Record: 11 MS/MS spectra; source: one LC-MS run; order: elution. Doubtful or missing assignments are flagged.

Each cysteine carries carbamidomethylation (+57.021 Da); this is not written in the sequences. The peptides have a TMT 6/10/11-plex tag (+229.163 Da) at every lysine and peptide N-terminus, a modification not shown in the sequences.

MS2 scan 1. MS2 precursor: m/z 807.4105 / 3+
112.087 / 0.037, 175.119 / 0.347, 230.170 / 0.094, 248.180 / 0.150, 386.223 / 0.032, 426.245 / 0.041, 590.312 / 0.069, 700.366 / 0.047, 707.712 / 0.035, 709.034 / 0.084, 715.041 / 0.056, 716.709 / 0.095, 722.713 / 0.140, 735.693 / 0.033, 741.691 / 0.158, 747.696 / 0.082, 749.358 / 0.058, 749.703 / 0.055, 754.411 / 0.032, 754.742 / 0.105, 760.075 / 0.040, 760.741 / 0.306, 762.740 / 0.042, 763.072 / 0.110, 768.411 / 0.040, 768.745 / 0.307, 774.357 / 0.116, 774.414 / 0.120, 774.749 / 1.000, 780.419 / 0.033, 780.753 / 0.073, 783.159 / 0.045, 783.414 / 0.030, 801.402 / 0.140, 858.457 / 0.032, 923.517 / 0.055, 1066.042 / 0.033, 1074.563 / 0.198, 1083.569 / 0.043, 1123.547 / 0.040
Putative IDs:
* YQS(ph)PSRRPTDKEFDR, probability 75%
* YQSPS(ph)RRPTDKEFDR, probability 10%
Too few site-determining ions to place the modification firmly.
Interpreted peaks under the best match: imm R-NH3 = 112.087 | y1 = 175.119 | tag ion = 230.170 | b3-H3PO4 = 590.312 | b10-H3PO4++ = 700.366 | b10++ = 749.358 | precursor-H3PO4+++ = 774.749 | precursor-H2O+++ = 801.402 | y12-NH3++ = 858.457 | y5 = 923.517 | b13++ = 1066.042 | b14-H3PO4++ = 1074.563 | b14++ = 1123.547

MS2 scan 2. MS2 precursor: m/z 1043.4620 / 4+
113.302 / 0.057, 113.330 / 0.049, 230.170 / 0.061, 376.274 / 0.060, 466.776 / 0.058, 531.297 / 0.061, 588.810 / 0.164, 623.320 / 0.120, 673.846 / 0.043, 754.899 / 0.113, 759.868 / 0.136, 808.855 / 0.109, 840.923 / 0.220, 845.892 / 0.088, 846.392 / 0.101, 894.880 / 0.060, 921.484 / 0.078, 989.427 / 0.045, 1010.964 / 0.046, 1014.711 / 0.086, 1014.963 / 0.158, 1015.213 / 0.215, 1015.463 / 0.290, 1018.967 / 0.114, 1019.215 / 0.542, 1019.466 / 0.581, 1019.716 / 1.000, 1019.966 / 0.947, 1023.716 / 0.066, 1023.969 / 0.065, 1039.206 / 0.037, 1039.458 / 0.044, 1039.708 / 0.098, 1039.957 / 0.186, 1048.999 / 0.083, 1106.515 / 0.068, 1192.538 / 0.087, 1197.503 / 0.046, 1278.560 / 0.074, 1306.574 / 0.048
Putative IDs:
* KSEEEDS(ph)TGDGDGDDTAENGDKDDNTSNEK, probability 85%
Molecular formula: C151[13C]16H265N40[15N]4O77P
Backbone bonds with an ion: 9 of 29
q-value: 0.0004
Interpreted peaks: tag ion = 230.170 | y1 = 376.274 | b4++ = 466.776 | b5++ = 531.297 | b6++ = 588.810 | b7-H3PO4++ = 623.320 | b8-H3PO4++ = 673.846 | y9++ = 754.899 | b10-H3PO4++ = 759.868 | b10++ = 808.855 | y11++ = 840.923 | b12-H3PO4++ = 845.892 | b12-H3PO4++ iso1 = 846.392 | b12++ = 894.880 | y6 = 921.484 | b15-H3PO4++ = 989.427 | precursor-H3PO4++++ = 1018.967 | precursor-NH3++++ = 1039.206 | precursor-NH3++++ iso1 = 1039.458 | precursor-NH3++++ iso2 = 1039.708 | b16-H3PO4++ = 1039.957

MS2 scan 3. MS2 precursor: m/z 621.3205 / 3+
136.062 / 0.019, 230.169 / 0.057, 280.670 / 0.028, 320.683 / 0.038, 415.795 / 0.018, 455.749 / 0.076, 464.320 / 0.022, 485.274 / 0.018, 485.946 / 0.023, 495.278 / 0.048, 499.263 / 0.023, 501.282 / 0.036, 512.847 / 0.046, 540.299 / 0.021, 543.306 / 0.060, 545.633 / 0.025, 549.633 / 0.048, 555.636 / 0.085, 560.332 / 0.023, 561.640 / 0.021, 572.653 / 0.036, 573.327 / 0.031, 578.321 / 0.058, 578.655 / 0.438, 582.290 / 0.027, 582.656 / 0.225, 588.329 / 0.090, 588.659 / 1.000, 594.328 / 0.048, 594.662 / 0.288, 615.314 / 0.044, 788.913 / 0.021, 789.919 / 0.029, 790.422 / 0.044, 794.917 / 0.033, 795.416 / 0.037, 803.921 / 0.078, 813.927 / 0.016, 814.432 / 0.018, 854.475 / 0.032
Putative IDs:
* SSRPPSS(ph)SKEYV, probability 45%
* SSRPPS(ph)SSKEYV, probability 35%
* SSRPPSSS(ph)KEYV, probability 5%
Too few site-determining ions to place the modification firmly.
Interpreted peaks under the best match: tag ion = 230.169 | b3++ = 280.670 | b4-NH3++ = 320.683 | b7-H3PO4++ = 455.749 | b8-H3PO4++ = 499.263 | b3-NH3 = 543.306 | b3 = 560.332 | precursor-H3PO4+++ = 588.659 | precursor-H2O+++ = 615.314 | y5 = 854.475

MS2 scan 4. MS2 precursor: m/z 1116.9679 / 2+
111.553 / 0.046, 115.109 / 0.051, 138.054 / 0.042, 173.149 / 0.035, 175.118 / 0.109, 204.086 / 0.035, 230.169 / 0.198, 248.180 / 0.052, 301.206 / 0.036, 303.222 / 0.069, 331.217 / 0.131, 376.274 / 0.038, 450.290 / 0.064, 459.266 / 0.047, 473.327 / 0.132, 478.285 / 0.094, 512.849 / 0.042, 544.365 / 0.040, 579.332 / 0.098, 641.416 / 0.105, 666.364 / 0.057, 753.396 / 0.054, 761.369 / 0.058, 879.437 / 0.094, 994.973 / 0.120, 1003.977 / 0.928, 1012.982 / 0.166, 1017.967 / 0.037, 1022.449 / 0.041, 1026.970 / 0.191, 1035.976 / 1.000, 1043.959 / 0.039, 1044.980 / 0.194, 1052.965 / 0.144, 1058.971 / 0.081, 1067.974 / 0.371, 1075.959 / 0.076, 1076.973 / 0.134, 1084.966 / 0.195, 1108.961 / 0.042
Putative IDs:
* TFTSSGS(ph)M(ox)SGGM(ox)GGGMGGGIR, probability 65%
* TFTSSGSM(ox)S(ph)GGM(ox)GGGMGGGIR, probability 25%
Too few site-determining ions to place the modification firmly.
Interpreted peaks under the best match: y1 = 175.118 | tag ion = 230.169 | a1 = 303.222 | b1 = 331.217 | a2 = 450.290 | y5 = 459.266 | b2 = 478.285 | b3 = 579.332 | b4 = 666.364 | b5 = 753.396 | y9 = 761.369 | b7-H3PO4 = 879.437 | y12 = 1022.449 | precursor-H3PO4++ = 1067.974 | precursor-CH4SO++ = 1084.966

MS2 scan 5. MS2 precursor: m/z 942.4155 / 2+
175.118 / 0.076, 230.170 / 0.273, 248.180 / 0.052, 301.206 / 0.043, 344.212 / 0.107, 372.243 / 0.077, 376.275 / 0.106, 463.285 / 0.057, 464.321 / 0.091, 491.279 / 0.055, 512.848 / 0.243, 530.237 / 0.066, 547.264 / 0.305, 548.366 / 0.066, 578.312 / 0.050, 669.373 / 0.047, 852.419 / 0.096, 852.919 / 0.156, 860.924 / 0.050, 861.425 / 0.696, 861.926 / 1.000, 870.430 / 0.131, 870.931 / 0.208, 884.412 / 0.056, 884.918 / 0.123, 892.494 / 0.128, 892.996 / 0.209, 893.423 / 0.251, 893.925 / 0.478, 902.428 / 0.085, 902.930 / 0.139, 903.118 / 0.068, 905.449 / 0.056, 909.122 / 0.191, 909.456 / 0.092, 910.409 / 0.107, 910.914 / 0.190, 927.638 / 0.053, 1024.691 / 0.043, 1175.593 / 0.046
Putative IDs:
* NFSS(ph)M(ox)STSAVPMGSR, probability 45%
* NFSSM(ox)S(ph)TSAVPMGSR, probability 35%
Too few site-determining ions to place the modification firmly.
Interpreted peaks under the best match: y1 = 175.118 | tag ion = 230.170 | b1 = 344.212 | a2 = 463.285 | b2 = 491.279 | y5-NH3 = 530.237 | y5 = 547.264 | b3 = 578.312 | precursor-H3PO4++ = 893.423 | precursor-H3PO4++ iso1 = 893.925 | y9 = 905.449 | precursor-CH4SO++ = 910.409 | precursor-CH4SO++ iso1 = 910.914

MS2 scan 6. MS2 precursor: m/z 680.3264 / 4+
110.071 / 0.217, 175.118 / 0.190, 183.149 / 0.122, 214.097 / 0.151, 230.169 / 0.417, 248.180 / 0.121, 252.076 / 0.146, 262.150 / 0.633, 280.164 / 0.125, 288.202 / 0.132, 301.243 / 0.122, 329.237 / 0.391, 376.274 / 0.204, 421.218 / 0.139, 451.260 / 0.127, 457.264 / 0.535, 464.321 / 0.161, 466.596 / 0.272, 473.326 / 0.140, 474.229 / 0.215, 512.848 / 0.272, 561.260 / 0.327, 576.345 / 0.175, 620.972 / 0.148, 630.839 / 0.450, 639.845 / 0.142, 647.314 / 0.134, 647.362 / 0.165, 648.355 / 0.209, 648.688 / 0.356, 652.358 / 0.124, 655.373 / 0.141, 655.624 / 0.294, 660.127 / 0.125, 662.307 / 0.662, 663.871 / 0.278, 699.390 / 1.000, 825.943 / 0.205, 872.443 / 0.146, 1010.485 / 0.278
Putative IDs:
* VPGGS(ph)GDSKTAPSS(ph)PLTSPDSR, probability 40%
* VPGGSGDS(ph)KTAPSS(ph)PLTSPDSR, probability 25%
* VPGGSGDSKT(ph)APSS(ph)PLTSPDSR, probability 10%
Too few site-determining ions to place the modification firmly.
Interpreted peaks under the best match: y1 = 175.118 | tag ion = 230.169 | y2 = 262.150 | a1 = 301.243 | b1 = 329.237 | y4 = 474.229 | y5 = 561.260 | y6 = 662.307 | b10-H3PO4++ = 663.871 | b11-H3PO4++ = 699.390 | y8 = 872.443

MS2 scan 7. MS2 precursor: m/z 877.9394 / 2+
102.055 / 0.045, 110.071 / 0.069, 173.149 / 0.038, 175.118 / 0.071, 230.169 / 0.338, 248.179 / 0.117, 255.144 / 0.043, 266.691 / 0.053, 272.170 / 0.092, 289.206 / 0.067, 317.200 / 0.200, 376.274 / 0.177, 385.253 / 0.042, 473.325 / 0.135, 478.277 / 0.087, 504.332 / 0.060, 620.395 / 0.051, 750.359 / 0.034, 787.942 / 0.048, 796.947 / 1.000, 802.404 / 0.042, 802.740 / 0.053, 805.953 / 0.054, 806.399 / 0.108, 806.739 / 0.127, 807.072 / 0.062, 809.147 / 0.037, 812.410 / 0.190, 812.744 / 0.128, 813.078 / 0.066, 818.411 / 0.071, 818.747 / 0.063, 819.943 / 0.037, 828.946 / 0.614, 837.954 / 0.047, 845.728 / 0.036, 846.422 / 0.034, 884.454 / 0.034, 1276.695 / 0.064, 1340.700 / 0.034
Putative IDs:
* SPLM(ox)VANS(ph)TGSLPR, probability 40%
* SPLM(ox)VANSTGS(ph)LPR, probability 30%
* SPLM(ox)VANST(ph)GSLPR, probability 15%
Too few site-determining ions to place the modification firmly.
Interpreted peaks under the best match: y1 = 175.118 | tag ion = 230.169 | y2-NH3 = 255.144 | y2 = 272.170 | a1 = 289.206 | b1 = 317.200 | y3 = 385.253 | precursor-H3PO4++ = 828.946 | y9-H3PO4 = 884.454 | y13-H3PO4 = 1340.700

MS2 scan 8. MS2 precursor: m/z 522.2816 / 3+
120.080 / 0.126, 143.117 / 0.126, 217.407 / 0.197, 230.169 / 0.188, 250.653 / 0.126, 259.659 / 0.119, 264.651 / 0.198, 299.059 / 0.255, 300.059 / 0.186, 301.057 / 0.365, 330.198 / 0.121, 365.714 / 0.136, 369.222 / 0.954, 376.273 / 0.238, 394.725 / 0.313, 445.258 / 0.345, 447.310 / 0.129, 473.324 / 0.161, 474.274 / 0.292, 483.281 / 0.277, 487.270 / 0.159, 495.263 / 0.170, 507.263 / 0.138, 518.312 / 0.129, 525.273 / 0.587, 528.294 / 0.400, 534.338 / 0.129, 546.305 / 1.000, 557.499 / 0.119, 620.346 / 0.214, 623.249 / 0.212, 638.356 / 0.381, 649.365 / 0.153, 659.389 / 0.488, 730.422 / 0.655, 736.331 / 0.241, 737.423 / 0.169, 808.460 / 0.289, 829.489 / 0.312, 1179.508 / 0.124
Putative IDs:
* SQTIAVLSS(ph)PPR, probability 90%
* SQTIAVLS(ph)SPPR, probability 5%
Too few site-determining ions to place the modification firmly.
Molecular formula: C62[13C]4H115N17[15N]O23P
Backbone bonds with an ion: 7 of 11
Interpreted peaks under the best match: tag ion = 230.169 | y3 = 369.222 | b2 = 445.258 | a3 = 518.312 | y5-H3PO4 = 525.273 | b3-H2O = 528.294 | b3 = 546.305 | y5 = 623.249 | y6-H3PO4 = 638.356 | b4 = 659.389 | b5 = 730.422 | y6 = 736.331 | y7-H3PO4 = 737.423 | y8-H3PO4 = 808.460 | b6 = 829.489

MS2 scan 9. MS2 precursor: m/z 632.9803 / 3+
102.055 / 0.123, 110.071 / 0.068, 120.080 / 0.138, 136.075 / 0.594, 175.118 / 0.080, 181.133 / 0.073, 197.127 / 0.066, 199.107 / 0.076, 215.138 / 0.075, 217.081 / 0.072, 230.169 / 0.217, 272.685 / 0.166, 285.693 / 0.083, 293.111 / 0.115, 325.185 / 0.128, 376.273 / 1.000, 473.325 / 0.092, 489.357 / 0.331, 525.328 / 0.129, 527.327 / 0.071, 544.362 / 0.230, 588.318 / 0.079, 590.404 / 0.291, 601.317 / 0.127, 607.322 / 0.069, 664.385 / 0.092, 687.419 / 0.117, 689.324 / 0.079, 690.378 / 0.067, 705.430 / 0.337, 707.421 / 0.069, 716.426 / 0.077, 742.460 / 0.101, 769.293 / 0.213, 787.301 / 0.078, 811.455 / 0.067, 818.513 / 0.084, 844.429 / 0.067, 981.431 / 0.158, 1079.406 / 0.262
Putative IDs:
* SDS(ph)STYEIDTIK, probability 50%
* S(ph)DSSTYEIDTIK, probability 25%
* SDSS(ph)TYEIDTIK, probability 15%
Too few site-determining ions to place the modification firmly.
Interpreted peaks under the best match: imm E = 102.055 | imm Y = 136.075 | internal TI-H2O = 197.127 | internal TI = 215.138 | internal DT = 217.081 | tag ion = 230.169 | internal YE = 293.111 | y1 = 376.273 | y2 = 489.357 | y3 = 590.404 | y4-H2O = 687.419 | b5-H3PO4 = 689.324 | y4 = 705.430 | b5-H2O = 769.293 | b5 = 787.301 | y5 = 818.513 | b7-H3PO4 = 981.431 | b7 = 1079.406

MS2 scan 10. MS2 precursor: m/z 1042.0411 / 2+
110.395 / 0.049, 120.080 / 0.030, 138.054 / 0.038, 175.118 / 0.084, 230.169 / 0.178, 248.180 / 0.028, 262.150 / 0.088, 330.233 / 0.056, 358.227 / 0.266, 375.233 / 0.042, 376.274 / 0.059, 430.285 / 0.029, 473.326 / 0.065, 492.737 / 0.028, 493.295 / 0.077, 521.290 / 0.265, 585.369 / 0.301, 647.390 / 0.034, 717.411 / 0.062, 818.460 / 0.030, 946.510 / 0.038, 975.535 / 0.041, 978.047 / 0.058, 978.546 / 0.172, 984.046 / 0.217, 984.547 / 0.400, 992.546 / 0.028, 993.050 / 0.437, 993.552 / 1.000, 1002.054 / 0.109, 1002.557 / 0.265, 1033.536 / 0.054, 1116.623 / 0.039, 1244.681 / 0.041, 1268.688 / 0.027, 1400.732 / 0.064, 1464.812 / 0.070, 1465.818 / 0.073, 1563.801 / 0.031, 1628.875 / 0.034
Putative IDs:
* QYPVTQGIQSS(ph)PILSR, probability 90%
* QYPVTQGIQS(ph)SPILSR, probability 10%
Too few site-determining ions to place the modification firmly.
Molecular formula: C86[13C]4H149N23[15N]O30P
Backbone bonds with an ion: 11 of 15
Interpreted peaks under the best match: y1 = 175.118 | tag ion = 230.169 | y2 = 262.150 | a1 = 330.233 | b1 = 358.227 | y3 = 375.233 | a2 = 493.295 | b2 = 521.290 | y5 = 585.369 | b4 = 717.411 | b5 = 818.460 | b6 = 946.510 | precursor-H3PO4++ = 993.050 | precursor-H3PO4++ iso1 = 993.552 | b8 = 1116.623 | b9 = 1244.681 | y12-H3PO4 = 1268.688 | b11-H3PO4 = 1400.732 | y14-H3PO4 = 1464.812 | y14-H3PO4 iso1 = 1465.818

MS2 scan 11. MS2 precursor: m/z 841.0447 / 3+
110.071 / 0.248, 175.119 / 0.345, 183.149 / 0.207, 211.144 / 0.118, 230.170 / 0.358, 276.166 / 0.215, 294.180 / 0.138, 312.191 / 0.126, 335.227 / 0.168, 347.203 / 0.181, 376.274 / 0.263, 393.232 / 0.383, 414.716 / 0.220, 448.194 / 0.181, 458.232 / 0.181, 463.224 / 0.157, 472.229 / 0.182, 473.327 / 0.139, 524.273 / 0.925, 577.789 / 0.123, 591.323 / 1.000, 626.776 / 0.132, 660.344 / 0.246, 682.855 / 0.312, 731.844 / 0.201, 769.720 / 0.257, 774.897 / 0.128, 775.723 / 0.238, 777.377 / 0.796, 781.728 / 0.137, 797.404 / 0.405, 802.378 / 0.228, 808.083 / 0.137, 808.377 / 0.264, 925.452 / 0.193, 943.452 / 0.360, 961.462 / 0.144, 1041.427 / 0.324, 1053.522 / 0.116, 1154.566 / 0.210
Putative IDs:
* YMPSS(ph)PSPLTQQHS(ph)PFATR, probability 85%
* YMPS(ph)SPSPLTQQHS(ph)PFATR, probability 15%
Too few site-determining ions to place the modification firmly.
Molecular formula: C102[13C]4H164N27[15N]O37P2S
Backbone bonds with an ion: 9 of 18
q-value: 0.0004
Interpreted peaks under the best match: imm H = 110.071 | y1 = 175.119 | internal PL-CO = 183.149 | internal PL = 211.144 | tag ion = 230.170 | y2 = 276.166 | internal PLT-H2O = 294.180 | internal PLT = 312.191 | y3 = 347.203 | b1 = 393.232 | y7++ = 448.194 | b2 = 524.273 | y10-H3PO4++ = 577.789 | y5 = 591.323 | y10++ = 626.776 | y6-H3PO4 = 660.344 | y12-H3PO4++ = 682.855 | y12++ = 731.844 | y14-H3PO4++ = 774.897 | b5-H3PO4 = 777.377 | y7-H3PO4 = 797.404 | precursor-H3PO4+++ = 808.377 | b7-H3PO4 = 961.462 | b7-H2O = 1041.427 | y9-H3PO4 = 1053.522 | y10-H3PO4 = 1154.566

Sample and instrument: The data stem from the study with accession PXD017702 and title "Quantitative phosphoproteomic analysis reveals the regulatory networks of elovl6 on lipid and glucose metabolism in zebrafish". The sample originates from Danio rerio. Liver lysis in 8 M urea, trypsin digestion, TMT labelling and pooling, high-pH reverse-phase fractionation into 6 fractions, IMAC phosphopeptide enrichment; nanoLC (EASY-nLC 1000) Q Exactive Plus DDA, HCD. Experimental condition: material: liver; extract: IMAC phosphopeptide enrichment; tmt mix: wild type and elovl6 knockout livers. The digesting enzyme was trypsin. The measurements used Q Exactive Plus as the mass spectrometer and HCD for fragmentation.